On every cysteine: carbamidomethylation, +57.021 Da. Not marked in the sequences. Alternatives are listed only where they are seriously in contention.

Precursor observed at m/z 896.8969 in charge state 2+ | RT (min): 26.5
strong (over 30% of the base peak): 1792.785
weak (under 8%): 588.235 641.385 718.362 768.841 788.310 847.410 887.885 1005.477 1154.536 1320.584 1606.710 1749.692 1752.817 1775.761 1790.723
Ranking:
1. WAGSADAEGTEVDDLTR | strong
PTMs: none
Precursor mass error: -6.6 ppm
Cleavages seen: 6 of 16
Protein match: Mitochondrial ATPase complex subunit ATP10 (PDIGIT_LOCUS642, A0A9W4XDA1)
Protein positions: 295-311
Taxon: Periconia digitata
Measured neutral mass: 1791.779 Da
Order not fixed by the main ion series: A2-A5, A7-E8, G9-T10, V12-R17
What each peak is:
- b6, 588.235
- y6, 718.362
- b8, 788.310
- y7, 847.410
- precursor-H2O++, 887.885
- y9, 1005.477
- y12, 1320.584
- y16, 1606.710
- precursor, 1792.785

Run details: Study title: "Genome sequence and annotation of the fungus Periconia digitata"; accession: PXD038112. Taxonomy: Periconia digitata. Sample details: strain: Y3 (CNCM I-4278); material: mycelium. Digestion of the proteins employed trypsin. Instrument: timsTOF Pro.